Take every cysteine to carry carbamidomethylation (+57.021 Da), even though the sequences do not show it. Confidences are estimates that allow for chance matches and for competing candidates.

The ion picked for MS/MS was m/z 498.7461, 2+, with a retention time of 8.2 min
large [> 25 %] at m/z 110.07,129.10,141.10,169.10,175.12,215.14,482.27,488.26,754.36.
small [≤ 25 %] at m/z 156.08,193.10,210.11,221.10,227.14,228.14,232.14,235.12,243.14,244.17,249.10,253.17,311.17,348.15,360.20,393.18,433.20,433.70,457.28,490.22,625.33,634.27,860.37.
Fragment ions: 110.07: imm H; 175.12: y1; 215.14: a2; 232.14: y2; 243.14: b2; 360.20: y3; 433.20: y7-H2O^2; 433.70: y7-NH3^2; 488.26: y4; 625.33: y5; 754.36: y6
Top candidate: LEEHQQGR - 99%
Calculated mass: 995.4785 Da; Mass error: -0.8 ppm; Explained intensity: 44%; Cleavages seen: 6 of 7; Precursor neutral mass: 995.478 Da; Residues the ladder does not order: L1-E2

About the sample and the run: For digestion, trypsin was used. Instrument and fragmentation method: Q Exactive HF, HCD.